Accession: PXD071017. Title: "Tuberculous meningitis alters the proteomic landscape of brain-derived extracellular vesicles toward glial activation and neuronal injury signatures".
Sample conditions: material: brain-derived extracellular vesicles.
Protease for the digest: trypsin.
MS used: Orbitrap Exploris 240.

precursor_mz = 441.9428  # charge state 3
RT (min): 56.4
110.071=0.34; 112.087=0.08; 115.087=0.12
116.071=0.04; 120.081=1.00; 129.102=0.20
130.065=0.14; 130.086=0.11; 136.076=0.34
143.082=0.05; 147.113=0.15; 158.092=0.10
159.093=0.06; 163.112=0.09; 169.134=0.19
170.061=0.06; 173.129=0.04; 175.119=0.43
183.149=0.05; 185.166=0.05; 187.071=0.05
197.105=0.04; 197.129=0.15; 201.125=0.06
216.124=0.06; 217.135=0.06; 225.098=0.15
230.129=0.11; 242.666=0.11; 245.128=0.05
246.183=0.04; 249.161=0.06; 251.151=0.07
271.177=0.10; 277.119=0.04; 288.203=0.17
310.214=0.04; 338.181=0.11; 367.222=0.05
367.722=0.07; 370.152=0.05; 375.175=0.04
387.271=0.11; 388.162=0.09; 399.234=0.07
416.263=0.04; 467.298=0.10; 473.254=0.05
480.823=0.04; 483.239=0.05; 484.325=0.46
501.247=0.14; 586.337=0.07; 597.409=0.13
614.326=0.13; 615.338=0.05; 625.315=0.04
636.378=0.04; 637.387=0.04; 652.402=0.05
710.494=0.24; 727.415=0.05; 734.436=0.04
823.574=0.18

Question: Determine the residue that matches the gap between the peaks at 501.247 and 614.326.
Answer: Peak-to-peak difference 113.079; matches leucine or isoleucine (L/I), residue mass 113.084.

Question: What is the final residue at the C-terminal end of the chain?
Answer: Arginine [R].

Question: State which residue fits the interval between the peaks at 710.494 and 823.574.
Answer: Taking the difference yields 113.080, in agreement with leucine or isoleucine (L/I), residue mass 113.084.

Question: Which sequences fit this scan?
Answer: IYSHLLLPVLR - 0.99

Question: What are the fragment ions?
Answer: Imm-H = 110.071; Imm-R-NH3 = 112.087; Imm-Y = 136.076; y1-NH3+ = 158.092; int PV-CO = 169.134; y1+ = 175.119; int SH-CO = 197.105; int PV = 197.129; int SH = 225.098; y4++ = 242.666; a2+ = 249.161; int HL = 251.151; y2-NH3+ = 271.177; y2+ = 288.203; int LPV = 310.214; int SHL = 338.181; int YSH-H2O = 370.152; y3+ = 387.271; int YSH = 388.162; y4-NH3+ = 467.298; a4+ = 473.254; y8++ = 480.823; b4-H2O+ = 483.239; y4+ = 484.325; b4+ = 501.247; a5+ = 586.337; y5+ = 597.409; b5+ = 614.326; y6+ = 710.494; b6+ = 727.415; y7+ = 823.574

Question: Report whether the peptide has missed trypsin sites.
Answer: No missed sites.